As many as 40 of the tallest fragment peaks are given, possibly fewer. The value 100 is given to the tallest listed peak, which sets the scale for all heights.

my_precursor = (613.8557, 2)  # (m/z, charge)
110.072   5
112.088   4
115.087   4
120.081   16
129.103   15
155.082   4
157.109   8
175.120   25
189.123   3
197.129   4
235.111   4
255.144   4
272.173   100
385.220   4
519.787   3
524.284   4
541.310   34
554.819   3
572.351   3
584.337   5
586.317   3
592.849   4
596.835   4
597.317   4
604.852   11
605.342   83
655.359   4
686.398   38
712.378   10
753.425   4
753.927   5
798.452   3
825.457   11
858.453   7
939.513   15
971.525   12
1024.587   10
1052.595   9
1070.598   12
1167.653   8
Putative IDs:
1) RVLGDNGINIR	99%
PTMs: none
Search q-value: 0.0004
Observed mass: 1225.697 Da
Specificity: one end was not made by the enzyme
Order taken from the database: G4-D5
Annotated peaks:
110.072   5 ?
112.088   4 immonium R-NH3
115.087   4 ?
120.081   16 ?
129.103   15 ?
155.082   4 ?
157.109   8 y1-H2O
175.120   25 y1
189.123   3 ?
197.129   4 ?
235.111   4 ?
255.144   4 ?
272.173   100 ?
385.220   4 y3-NH3
519.787   3 ?
524.284   4 b5-NH3
541.310   34 b5
554.819   3 ?
572.351   3 y5
584.337   5 ?
586.317   3 ?
592.849   4 ?
596.835   4 ?
597.317   4 ?
604.852   11 p-H2O 2+
605.342   83 p-NH3 2+
655.359   4 b6
686.398   38 y6
712.378   10 b7
753.425   4 ?
753.927   5 ?
798.452   3 ?
825.457   11 b8
858.453   7 y8
939.513   15 b9
971.525   12 y9
1024.587   10 ?
1052.595   9 b10
1070.598   12 y10
1167.653   8 ?

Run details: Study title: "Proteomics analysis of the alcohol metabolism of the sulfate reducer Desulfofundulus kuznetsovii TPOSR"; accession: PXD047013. Sample source (organism): Desulfofundulus sp. TPOSR. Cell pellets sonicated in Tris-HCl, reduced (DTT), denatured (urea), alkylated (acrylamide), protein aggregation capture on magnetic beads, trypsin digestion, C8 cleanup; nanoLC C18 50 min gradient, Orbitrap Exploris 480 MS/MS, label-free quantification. Conditions of this sample: strain: TPOSR (DSM 110707); genome: GCF_011393055.1; material: cells; time: mid-exponential phase. Cleaved with trypsin. Instrument used: Orbitrap Exploris 480. Fragmentation used: HCD.